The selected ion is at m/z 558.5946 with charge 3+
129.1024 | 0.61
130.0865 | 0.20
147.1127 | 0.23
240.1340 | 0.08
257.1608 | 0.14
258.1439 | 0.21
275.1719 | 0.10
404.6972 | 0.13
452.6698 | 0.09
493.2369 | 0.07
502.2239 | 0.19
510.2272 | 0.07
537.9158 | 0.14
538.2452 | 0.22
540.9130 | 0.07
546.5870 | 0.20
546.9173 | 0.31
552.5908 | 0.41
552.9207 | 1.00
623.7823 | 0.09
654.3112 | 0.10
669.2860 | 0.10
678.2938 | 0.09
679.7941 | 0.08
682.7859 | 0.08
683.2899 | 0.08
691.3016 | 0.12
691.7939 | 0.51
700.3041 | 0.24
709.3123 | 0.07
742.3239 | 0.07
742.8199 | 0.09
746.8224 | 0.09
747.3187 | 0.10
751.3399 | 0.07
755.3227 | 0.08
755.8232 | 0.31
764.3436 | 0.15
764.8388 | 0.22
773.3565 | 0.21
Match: QGLETLKPDYSEQK, carrying a calcium ion in place of two protons (+37.947 Da) at an undetermined site
How sure: low, 40%
Marked peaks:
m/z 129.1024: y1-H2O
m/z 130.0865: y1-NH3
m/z 147.1127: y1
m/z 257.1608: y2-H2O
m/z 258.1439: y2-NH3
m/z 275.1719: y2
m/z 452.6698: y7++
m/z 502.2239: b9-NH3++
m/z 552.5908: p-H2O+++
m/z 552.9207: p-NH3+++
m/z 623.7823: y10++
m/z 654.3112: y5
m/z 679.7941: y11-NH3++
m/z 691.3016: b12-H2O++
m/z 691.7939: b12-NH3++
m/z 700.3041: b12++
m/z 755.3227: b13-H2O++
m/z 755.8232: b13-NH3++
m/z 764.3436: b13++
m/z 764.8388: y13-NH3++
m/z 773.3565: y13++

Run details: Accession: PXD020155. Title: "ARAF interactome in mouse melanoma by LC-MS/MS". Sample species: Mus musculus. Sample details: strain: NRAS-mutated mouse melanoma cells; material: cultured melanoma cells; medium: HAM F-12 with 10% fetal bovine serum; extract: anti-ARAF immunoprecipitation, on-bead tryptic digest. Digestion of the proteins employed trypsin. Measured on Q Exactive HF-X (HCD).